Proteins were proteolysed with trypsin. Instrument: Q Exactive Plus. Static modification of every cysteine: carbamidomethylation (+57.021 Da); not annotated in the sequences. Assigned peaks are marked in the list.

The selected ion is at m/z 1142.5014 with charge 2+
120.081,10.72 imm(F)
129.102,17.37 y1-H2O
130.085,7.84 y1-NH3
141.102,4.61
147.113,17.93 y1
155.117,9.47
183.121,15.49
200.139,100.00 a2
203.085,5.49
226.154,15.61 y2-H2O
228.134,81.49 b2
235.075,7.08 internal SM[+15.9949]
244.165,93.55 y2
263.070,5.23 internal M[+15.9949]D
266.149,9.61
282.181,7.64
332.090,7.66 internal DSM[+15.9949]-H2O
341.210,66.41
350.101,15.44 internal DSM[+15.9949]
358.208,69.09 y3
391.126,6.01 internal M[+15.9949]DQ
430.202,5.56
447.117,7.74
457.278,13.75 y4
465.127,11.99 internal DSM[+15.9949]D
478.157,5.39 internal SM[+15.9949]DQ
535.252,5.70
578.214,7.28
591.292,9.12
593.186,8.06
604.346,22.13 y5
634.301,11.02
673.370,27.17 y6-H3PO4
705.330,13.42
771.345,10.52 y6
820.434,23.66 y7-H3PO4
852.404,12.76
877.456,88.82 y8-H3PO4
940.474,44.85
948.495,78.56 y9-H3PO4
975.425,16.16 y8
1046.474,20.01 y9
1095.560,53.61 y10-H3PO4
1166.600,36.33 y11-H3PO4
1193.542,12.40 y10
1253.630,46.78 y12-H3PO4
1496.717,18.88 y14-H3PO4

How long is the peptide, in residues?
A total of 20 residues.

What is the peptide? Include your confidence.
* NLIDSM[+15.9949]DQSAFAGFS[+79.9663]FVNPK 99%

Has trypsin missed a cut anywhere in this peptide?
No missed cleavages.